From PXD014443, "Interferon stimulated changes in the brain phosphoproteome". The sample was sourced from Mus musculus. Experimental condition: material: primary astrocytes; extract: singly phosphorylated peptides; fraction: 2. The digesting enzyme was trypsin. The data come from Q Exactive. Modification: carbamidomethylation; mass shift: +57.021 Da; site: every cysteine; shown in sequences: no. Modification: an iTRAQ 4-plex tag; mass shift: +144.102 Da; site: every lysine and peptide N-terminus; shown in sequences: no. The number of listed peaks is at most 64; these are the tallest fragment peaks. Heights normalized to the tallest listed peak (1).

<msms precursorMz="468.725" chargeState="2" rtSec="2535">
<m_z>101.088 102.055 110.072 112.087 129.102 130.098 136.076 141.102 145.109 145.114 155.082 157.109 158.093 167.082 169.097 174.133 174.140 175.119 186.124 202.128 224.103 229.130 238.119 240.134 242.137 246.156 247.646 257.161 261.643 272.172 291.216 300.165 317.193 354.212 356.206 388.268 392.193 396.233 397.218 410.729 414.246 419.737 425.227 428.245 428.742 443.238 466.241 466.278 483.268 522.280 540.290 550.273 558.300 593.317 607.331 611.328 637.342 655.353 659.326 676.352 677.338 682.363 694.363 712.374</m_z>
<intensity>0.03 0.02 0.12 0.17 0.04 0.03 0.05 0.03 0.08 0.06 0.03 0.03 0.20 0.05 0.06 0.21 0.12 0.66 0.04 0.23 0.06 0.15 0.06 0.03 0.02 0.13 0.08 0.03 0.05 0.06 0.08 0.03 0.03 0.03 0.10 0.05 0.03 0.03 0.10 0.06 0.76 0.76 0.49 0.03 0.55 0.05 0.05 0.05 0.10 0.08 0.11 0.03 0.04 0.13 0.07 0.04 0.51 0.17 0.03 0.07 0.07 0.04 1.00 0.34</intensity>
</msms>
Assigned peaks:
ion	m/z
y4	414.246
p-H3PO4^2+	419.737
y1	175.119
y7-H3PO4	637.342
b4-H3PO4	425.227
a1	174.133
y1-NH3	158.093
immonium R-NH3	112.087
y2-NH3	229.130
b6-H3PO4	593.317
y2	246.156
y6-H3PO4	540.290
y5-H3PO4	483.268
b3	356.206
y4-NH3	397.218
b5-H3PO4	522.280
tag ion	145.109
internal-PA	169.097
internal-PAA	240.134
y3	317.193
y1-H2O	157.109
y3-NH3	300.165
internal-PG	155.082
internal-PA-CO	141.102
y4-H2O	396.233
y5-H3PO4^2+	242.137
ID: GPGS[+79.9663]PAAR, probability 99%
Modifications: phosphorylation on S4
Elemental formula: C33[13C]3H62N12[15N]O14P
Calculated monoisotopic mass: 935.4348 Da
Intensity explained: 56%
Bond coverage: 5 of 7
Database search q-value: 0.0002
Source protein: Junction-mediating and -regulatory protein (Jmy, Q9QXM1)
Measured neutral mass: 935.435 Da